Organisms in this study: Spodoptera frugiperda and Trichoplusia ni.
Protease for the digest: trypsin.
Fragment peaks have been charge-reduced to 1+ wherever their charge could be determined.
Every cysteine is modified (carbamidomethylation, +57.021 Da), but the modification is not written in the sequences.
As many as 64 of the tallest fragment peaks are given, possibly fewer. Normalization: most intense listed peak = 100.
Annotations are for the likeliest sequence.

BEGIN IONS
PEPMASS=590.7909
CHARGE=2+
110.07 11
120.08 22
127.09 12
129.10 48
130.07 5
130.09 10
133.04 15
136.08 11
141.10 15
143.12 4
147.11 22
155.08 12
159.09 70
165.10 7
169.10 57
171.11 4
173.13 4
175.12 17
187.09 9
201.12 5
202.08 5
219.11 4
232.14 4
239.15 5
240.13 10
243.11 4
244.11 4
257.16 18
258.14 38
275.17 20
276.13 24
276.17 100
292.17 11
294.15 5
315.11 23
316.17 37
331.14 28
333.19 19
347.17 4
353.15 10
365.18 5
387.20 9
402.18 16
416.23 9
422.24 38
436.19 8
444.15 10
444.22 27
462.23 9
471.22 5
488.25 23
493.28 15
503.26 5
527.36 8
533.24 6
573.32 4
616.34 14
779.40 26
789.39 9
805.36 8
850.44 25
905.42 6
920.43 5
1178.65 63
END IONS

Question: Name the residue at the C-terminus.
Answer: Arginine, symbol R.

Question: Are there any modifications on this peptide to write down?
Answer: Negative.

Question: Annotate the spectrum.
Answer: 136.08 = imm. Y, 159.09 = imm. W, 175.12 = y1, 276.17 = y2, 331.14 = b3, 347.17 = b6^2, 402.18 = b4, 471.22 = y4-NH3, 488.25 = y4, 616.34 = y5, 779.40 = y6, 850.44 = y7, 905.42 = b8

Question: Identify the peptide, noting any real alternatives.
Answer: SGWAYKPDTR
Match confidence: 99%

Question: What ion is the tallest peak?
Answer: Ion: y2. m/z: 276.17. Corresponds to the last 2 residues (TR), charge 1+.

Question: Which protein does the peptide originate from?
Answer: Exopolyphosphatase PRUNE1 isoform X1 (LOC118281209, A0A9R0E0T1, Spodoptera frugiperda), residues 153 to 162.